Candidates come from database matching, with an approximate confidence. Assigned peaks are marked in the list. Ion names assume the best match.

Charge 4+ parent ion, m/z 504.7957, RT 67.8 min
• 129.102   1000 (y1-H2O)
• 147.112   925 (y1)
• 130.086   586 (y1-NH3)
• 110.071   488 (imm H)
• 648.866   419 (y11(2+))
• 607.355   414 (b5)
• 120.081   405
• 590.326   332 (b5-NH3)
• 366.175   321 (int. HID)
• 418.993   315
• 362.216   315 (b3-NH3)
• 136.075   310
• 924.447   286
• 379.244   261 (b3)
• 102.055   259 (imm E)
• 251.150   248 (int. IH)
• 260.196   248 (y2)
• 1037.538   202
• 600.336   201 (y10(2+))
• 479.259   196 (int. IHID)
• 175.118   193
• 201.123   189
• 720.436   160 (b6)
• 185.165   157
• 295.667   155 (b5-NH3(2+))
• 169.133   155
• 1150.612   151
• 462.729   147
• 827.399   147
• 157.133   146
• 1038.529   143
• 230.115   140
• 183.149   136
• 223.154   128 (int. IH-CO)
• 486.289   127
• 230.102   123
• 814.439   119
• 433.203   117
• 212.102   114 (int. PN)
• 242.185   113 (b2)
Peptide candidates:
1. KIHIDLPNEQARLDILK - 90%
PTMs: none
Theoretical neutral mass: 2015.1528 Da
Share of listed intensity explained: 65%
Backbone bonds with an ion: 7 of 16
Residues the ladder does not order: K1-I2, I4-D5, N8-I15

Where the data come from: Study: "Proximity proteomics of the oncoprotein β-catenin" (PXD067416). Source organism: Homo sapiens. Recorded for this sample: strain: HEK293T; material: cells, streptavidin pull-down of biotinylated proteins; treatment: biotin; dose: 500 µM biotin; time: 3 h biotin labelling; medium: DMEM with 10% fetal bovine serum. The proteins had been digested by trypsin. Fragmentation by HCD; spectra measured on LTQ Orbitrap Velos.